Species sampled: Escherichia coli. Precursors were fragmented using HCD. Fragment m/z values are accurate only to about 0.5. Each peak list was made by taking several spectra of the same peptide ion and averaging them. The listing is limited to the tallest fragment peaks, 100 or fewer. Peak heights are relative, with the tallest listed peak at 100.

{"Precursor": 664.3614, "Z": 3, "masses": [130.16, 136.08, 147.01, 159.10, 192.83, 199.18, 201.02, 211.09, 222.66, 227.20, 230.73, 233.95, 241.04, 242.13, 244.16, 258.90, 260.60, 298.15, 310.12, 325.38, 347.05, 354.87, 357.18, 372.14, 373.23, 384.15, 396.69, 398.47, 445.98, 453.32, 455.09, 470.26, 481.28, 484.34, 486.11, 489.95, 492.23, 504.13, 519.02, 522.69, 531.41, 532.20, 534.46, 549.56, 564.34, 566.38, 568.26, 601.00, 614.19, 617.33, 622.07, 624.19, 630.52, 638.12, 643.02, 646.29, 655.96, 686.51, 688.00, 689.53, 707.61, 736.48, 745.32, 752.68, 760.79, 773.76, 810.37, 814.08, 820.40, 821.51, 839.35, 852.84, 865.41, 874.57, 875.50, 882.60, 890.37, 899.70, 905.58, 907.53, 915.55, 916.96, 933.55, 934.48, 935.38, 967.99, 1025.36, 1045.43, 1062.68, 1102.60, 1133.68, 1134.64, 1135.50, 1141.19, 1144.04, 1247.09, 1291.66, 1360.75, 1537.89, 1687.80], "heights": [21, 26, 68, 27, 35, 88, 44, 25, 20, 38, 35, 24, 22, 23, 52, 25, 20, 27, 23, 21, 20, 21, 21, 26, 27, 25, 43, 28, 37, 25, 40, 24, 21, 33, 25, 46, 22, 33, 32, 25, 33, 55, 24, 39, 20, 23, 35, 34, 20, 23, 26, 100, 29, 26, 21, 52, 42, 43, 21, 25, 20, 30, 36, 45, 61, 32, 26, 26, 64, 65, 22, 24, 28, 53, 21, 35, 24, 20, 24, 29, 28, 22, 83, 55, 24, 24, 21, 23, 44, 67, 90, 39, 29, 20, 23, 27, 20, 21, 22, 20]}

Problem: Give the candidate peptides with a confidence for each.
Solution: LLHDLDLLEALLIEENQ
P(correct): 0.99
Other contenders: n/a

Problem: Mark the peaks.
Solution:
624.19,b11++
1133.68,b10+
199.18,a2+
933.55,b8+
147.01,y1+
820.40,b7+
532.20,b9++
934.48,b8+ M+1
1062.68,b9+
1134.64,b10+ M+1
227.20,b2+
745.32,y6+
519.02,y4+
915.55,b8-H2O+
373.23,y3-NH3+
372.14,y3-H2O+
130.16,y1-NH3+
564.34,a5+

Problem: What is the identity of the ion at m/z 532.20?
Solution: m/z 532.20: b9++, the first 9 residues (LLHDLDLLE), charge 2+.

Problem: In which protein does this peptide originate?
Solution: Uncharacterized Na(+)/H(+) exchanger YjcE (yjcE, P32703), residues 533 to 549.